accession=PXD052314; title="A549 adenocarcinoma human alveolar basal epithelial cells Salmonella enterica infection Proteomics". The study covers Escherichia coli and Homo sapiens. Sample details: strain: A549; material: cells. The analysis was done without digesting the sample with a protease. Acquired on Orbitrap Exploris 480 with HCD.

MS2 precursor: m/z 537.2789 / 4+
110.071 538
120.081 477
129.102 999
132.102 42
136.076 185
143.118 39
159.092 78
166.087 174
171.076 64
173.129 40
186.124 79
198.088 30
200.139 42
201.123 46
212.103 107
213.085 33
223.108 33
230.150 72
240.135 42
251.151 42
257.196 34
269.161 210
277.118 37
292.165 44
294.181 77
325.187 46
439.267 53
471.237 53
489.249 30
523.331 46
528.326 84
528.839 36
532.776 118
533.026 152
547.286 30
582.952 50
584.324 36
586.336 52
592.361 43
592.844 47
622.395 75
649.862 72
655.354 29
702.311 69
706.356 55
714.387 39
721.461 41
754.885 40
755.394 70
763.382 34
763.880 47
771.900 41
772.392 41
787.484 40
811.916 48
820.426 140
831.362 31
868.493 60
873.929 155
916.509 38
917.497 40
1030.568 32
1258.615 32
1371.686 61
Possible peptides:
* QSYKPDENEVRTLFGLHL: confident, 99%
Modifications: none; Explained intensity: 48%; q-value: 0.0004; Protein: Bifunctional purine biosynthesis protein ATIC (ATIC, P31939); Location: 369-386; Protein's organism: Homo sapiens; Observed mass: 2145.086 Da
Ion assignments: y1 (132.102), y2 (269.161), y4 (439.267), y5 (586.336), y9++ (528.326), y10++ (592.844), y11++ (649.862), y12++ (714.387), y13++ (771.900), y14++ (820.426), y14+++ (547.286), y2-H2O (251.151), y13-NH3++ (763.382), y14-NH3++ (811.916), b2-H2O (198.088), b4-H2O (489.249), b6-NH3 (702.311), b15-H2O++ (873.929), prec-H2O++++ (532.776), prec-NH3++++ (533.026), int YK (292.165), H immonium (110.071), F immonium (120.081), Y immonium (136.076), y13-NH3++ isotope (763.880)